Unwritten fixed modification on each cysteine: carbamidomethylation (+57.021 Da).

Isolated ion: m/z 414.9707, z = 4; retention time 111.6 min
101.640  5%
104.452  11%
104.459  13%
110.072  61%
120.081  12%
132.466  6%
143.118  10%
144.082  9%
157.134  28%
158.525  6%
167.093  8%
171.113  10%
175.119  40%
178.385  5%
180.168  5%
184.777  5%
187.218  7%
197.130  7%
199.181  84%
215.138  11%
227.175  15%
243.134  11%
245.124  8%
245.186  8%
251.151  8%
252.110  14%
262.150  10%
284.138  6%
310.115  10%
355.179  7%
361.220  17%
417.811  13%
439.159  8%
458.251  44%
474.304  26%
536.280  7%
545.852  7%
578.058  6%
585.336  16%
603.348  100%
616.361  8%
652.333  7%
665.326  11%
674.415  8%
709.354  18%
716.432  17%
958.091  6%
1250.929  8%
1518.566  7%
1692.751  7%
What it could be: {"LLHGDEVAIGGHPWR": 0.99}
Modified residues: none | Chemical formula: C75H113N23O20 | Calculated monoisotopic mass: 1655.8532 Da | Matched intensity: 42% | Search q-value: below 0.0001 | Protein match: Metallo-beta-lactamase domain protein (L490_4774, A0ABR4RG76) | Organism: Bordetella bronchiseptica
Peak labels: {"110.072": "H immonium", "175.119": "y1", "199.181": "a2", "227.175": "b2", "252.110": "GGH internal", "310.115": "HGD internal", "355.179": "y6^2", "439.159": "HGDE internal", "458.251": "y3", "536.280": "b5", "652.333": "y5", "665.326": "b6", "709.354": "y6"}
Another precursor seems to contribute: LLEIVSR [z=2] - y2 262.150, y3 361.220, y4 474.304, y5 603.348, y6 716.432

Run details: Sample source (organism): Bordetella bronchiseptica. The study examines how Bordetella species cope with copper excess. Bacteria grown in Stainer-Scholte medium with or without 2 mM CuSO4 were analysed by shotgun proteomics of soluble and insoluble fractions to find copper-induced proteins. The sample: material: cells; medium: Stainer-Scholte medium. The digest was prepared with trypsin. The mass spectrometer used for acquisition was Q Exactive.